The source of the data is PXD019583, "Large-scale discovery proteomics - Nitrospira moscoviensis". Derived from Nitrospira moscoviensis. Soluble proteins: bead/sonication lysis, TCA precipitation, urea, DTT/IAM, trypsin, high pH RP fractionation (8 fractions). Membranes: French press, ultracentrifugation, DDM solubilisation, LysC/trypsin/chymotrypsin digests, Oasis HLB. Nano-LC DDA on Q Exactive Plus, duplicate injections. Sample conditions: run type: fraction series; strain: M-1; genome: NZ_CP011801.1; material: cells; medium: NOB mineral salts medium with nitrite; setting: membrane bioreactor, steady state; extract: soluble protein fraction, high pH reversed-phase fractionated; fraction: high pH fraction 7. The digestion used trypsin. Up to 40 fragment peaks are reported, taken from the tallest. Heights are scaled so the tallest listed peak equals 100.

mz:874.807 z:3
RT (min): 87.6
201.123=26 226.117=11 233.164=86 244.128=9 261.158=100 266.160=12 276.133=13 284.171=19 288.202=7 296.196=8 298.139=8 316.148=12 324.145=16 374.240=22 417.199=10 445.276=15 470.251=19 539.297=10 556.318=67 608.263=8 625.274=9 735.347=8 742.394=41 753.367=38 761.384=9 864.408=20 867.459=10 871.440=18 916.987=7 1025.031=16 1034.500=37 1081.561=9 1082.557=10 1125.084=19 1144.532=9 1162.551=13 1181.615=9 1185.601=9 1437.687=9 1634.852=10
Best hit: LFISLTDVVINDKDRSDFVAINK (99%)
Theoretical neutral mass: 2621.4065 Da
Bond coverage: 11 of 22
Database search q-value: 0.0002
Protein: Uncharacterized protein (NITMOv2_4189, A0A0K2GI85)
Position in protein: 42-64
Protein's organism: Nitrospira moscoviensis
What each peak is:
201.123=26(IS internal) 226.117=11(?) 233.164=86(a2) 244.128=9(y2-NH3) 261.158=100(b2) 266.160=12(?) 276.133=13(?) 284.171=19(?) 288.202=7(?) 296.196=8(?) 298.139=8(TDV-H2O internal) 316.148=12(TDV internal) 324.145=16(?) 374.240=22(b3) 417.199=10(?) 445.276=15(y4) 470.251=19(?) 539.297=10(?) 556.318=67(?) 608.263=8(?) 625.274=9(?) 735.347=8(?) 742.394=41(?) 753.367=38(?) 761.384=9(y13++) 864.408=20(?) 867.459=10(y15++) 871.440=18(?) 916.987=7(y16++) 1025.031=16(y18++) 1034.500=37(?) 1081.561=9(y19++) 1082.557=10(?) 1125.084=19(b20++) 1144.532=9(?) 1162.551=13(?) 1181.615=9(b21++) 1185.601=9(?) 1437.687=9(?) 1634.852=10(y14)
Further peaks fit a co-eluting peptide: IKEVSPEAMTVFQQYEWPGNIR [z=3] - 288.202 [y2] | 556.318 [y5] | 742.394 [y6] | 871.440 [y7] | 1034.500 [y8] | 1162.551 [y9] | 1185.601 [b11] | 1437.687 [y11]